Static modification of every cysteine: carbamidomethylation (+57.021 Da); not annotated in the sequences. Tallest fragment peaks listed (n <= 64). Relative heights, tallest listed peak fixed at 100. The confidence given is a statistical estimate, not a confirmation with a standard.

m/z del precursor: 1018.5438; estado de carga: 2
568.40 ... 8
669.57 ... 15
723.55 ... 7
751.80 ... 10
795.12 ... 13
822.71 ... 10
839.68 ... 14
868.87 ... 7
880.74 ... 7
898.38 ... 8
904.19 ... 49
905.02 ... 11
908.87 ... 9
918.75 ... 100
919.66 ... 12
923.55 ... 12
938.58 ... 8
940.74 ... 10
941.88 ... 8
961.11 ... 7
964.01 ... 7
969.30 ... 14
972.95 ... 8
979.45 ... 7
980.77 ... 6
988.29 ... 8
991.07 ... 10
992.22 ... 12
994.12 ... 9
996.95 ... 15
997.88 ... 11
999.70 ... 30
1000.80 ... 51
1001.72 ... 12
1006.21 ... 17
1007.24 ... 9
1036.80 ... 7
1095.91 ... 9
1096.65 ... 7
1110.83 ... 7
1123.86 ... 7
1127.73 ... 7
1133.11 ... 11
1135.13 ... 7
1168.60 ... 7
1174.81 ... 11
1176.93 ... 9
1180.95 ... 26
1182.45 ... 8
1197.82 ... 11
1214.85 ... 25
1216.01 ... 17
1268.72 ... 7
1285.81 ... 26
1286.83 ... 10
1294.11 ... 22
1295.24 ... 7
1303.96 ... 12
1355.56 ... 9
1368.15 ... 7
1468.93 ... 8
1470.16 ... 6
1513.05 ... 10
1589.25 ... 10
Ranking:
1. VLLVVNIASQCGLTSGNYK [very high]
PTMs: only the fixed ones | Molecular formula: C89H150N24O28S | Calculated mass: 2035.0772 Da | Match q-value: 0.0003 | Observed mass: 2035.073 Da
Interpreted peaks:
- y5+, 568.40
- y6+, 669.57
- b7+, 751.80
- b8+, 822.71
- y8+, 839.68
- y18++, 969.30
- y9+, 999.70
- y10-NH3+, 1110.83
- y10+, 1127.73
- b11-NH3+, 1180.95
- b11+, 1197.82
- y11+, 1214.85
- y11+ iso1, 1216.01
- y12-NH3+, 1268.72
- y12+, 1285.81
- y12+ iso1, 1286.83
- b13+, 1368.15
- b14+, 1468.93
- y14+, 1513.05

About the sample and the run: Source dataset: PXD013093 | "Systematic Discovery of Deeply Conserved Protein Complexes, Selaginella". The sample comes from Selaginella moellendorffii. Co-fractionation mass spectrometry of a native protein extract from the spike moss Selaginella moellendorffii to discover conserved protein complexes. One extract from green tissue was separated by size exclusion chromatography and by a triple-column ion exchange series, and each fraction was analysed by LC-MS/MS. Experimental condition: run type: fraction series; material: green tissue; extract: native protein extract, size exclusion chromatography; fraction: SEC fraction 30. Peptides were generated by digestion with trypsin. What were the spectra measured on? Orbitrap Fusion Lumos. Fragment masses are of low resolution, good to about 0.5 m/z.